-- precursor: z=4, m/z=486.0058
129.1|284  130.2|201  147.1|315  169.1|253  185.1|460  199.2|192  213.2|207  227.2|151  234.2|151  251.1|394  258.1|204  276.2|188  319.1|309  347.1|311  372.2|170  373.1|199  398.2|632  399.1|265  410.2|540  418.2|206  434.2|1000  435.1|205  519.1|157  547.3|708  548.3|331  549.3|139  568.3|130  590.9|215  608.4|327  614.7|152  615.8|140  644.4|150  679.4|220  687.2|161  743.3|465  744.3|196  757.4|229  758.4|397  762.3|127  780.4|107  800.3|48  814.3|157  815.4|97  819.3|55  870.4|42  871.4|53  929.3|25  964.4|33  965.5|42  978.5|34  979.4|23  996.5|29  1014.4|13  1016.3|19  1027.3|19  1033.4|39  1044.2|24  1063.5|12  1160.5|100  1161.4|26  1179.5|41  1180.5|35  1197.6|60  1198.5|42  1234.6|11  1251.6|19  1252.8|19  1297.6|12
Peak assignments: 129.1 = y1-H2O; 147.1 = y1; 258.1 = b5²⁺; 372.2 = y7²⁺; 547.3 = y5; 548.3 = y5 M+1; 743.3 = y7; 762.3 = b14²⁺; 814.3 = y15²⁺; 871.4 = y8; 1197.6 = y11
Top hit: [Acetyl]-SANAETQTPQQPVKKSGK
How sure: secure, 99%
Formula: C81H137N25O30; Calculated mass: 1939.9963 Da; Error: -1.1 ppm; Explained intensity: 23%; Backbone bonds with an ion: 8 of 17; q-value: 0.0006

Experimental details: Peptides were generated by digestion with trypsin. Data were collected with HCD fragmentation on Orbitrap Fusion. Fragment m/z values are accurate only to about 0.5.